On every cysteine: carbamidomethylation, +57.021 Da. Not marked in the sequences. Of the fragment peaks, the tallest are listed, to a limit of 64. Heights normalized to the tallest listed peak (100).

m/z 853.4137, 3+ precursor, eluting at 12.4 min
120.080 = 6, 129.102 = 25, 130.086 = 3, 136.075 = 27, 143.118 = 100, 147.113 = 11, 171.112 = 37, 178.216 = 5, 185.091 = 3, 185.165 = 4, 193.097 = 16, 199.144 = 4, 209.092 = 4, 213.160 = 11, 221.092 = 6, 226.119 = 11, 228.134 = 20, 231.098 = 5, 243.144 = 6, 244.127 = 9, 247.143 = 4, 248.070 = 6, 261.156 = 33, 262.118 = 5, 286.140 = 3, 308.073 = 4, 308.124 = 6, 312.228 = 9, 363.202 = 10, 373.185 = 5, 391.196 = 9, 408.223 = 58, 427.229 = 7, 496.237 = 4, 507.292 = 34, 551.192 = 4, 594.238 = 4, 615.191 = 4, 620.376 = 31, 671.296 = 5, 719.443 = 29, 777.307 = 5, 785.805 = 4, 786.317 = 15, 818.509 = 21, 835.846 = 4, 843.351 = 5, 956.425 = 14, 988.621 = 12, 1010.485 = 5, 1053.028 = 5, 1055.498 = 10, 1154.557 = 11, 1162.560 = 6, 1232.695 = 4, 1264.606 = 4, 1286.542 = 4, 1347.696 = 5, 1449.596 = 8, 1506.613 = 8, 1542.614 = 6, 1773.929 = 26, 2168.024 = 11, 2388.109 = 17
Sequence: AVGYSCM(+15.99)PSNKDEDGLVVLVFNK
Chance of being right: 99%
PTMs: oxidation on M7 | Elemental formula: C111H176N28O37S2 | Share of listed intensity explained: 82% | Bond coverage: 14 of 22 | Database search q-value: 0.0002 | Measured neutral mass: 2557.219 Da | Order not shown by the fragments: A1-V2, S5-M7, P8-K11, E13-D14, G15-L16
Peak assignments:
120.080 = 6 "imm. F", 129.102 = 25 "y1-H2O", 130.086 = 3 "y1-NH3", 136.075 = 27 "imm. Y", 143.118 = 100 "a2", 147.113 = 11 "y1", 171.112 = 37 "b2", 178.216 = 5 "none", 185.091 = 3 "PS internal", 185.165 = 4 "LV-CO internal", 193.097 = 16 "GY-CO internal", 199.144 = 4 "VV internal", 209.092 = 4 "none", 213.160 = 11 "LV internal", 221.092 = 6 "GY internal", 226.119 = 11 "none", 228.134 = 20 "b3", 231.098 = 5 "none", 243.144 = 6 "y2-H2O", 244.127 = 9 "y2-NH3", 247.143 = 4 "VF internal", 248.070 = 6 "SC internal", 261.156 = 33 "y2", 262.118 = 5 "FN internal", 286.140 = 3 "DGL internal", 308.073 = 4 "CM(+15.99) internal", 308.124 = 6 "GYS internal", 312.228 = 9 "LVV internal", 363.202 = 10 "a4", 373.185 = 5 "b4-H2O", 391.196 = 9 "b4", 408.223 = 58 "y3", 427.229 = 7 "PSNK internal", 496.237 = 4 "none", 507.292 = 34 "y4", 551.192 = 4 "none", 594.238 = 4 "none", 615.191 = 4 "none", 620.376 = 31 "y5", 671.296 = 5 "PSNKDE internal", 719.443 = 29 "y6", 777.307 = 5 "none", 785.805 = 4 "b14++", 786.317 = 15 "none", 818.509 = 21 "y7", 835.846 = 4 "none", 843.351 = 5 "none", 956.425 = 14 "none", 988.621 = 12 "y9", 1010.485 = 5 "none", 1053.028 = 5 "none", 1055.498 = 10 "none", 1154.557 = 11 "none", 1162.560 = 6 "none", 1232.695 = 4 "y11", 1264.606 = 4 "none", 1286.542 = 4 "none", 1347.696 = 5 "y12", 1449.596 = 8 "none", 1506.613 = 8 "b14-CH4SO", 1542.614 = 6 "none", 1773.929 = 26 "y16", 2168.024 = 11 "y19", 2388.109 = 17 "y21"

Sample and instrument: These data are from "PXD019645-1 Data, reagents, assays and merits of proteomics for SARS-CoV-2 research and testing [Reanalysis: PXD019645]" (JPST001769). Protein cleavage by trypsin. Spectra from Orbitrap Fusion Lumos.